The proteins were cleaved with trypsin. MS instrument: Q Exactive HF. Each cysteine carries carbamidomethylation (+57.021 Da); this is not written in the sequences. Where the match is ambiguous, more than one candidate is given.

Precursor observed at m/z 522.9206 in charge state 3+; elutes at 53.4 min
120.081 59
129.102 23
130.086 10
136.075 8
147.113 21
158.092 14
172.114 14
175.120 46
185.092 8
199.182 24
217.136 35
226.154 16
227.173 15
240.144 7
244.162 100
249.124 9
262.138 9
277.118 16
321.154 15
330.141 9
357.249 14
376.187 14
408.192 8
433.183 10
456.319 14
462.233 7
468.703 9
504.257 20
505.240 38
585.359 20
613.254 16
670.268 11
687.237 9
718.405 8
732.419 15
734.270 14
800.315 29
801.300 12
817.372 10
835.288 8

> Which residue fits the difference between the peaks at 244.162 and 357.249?
Taking the difference yields 113.087, in agreement with leucine or isoleucine (L/I), residue mass 113.084.

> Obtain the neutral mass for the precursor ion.
Mass (neutral) 1565.740 Da, computed as (m/z − 1.00728) × 3.

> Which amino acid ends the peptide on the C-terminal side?
Lysine, i.e. K.

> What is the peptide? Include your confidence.
RM[+15.9949]EEDGTFEVLPK (secure, 99%)

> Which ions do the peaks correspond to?
244.162 is y2, 120.081 is Imm-F, 129.102 is y1-H2O, 147.113 is y1, 585.359 is y5, 613.254 is b5-CH4SO, 226.154 is y2-H2O, 732.419 is y6, 357.249 is y3, 376.187 is int(FEV), 456.319 is y4, 734.270 is b6, 130.086 is y1-NH3, 433.183 is b3, 240.144 is b2-CH4SO

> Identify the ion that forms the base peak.
m/z 244.162 corresponds to y2, i.e. the last 2 residues (PK), charge 1+.

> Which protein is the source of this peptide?
Small ribosomal subunit protein uS2 (rpsB, Q97N56), residues 119 to 131.

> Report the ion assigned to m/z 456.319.
The peak at m/z 456.319 is assigned to y4, which represents the last 4 residues (VLPK), charge 1+.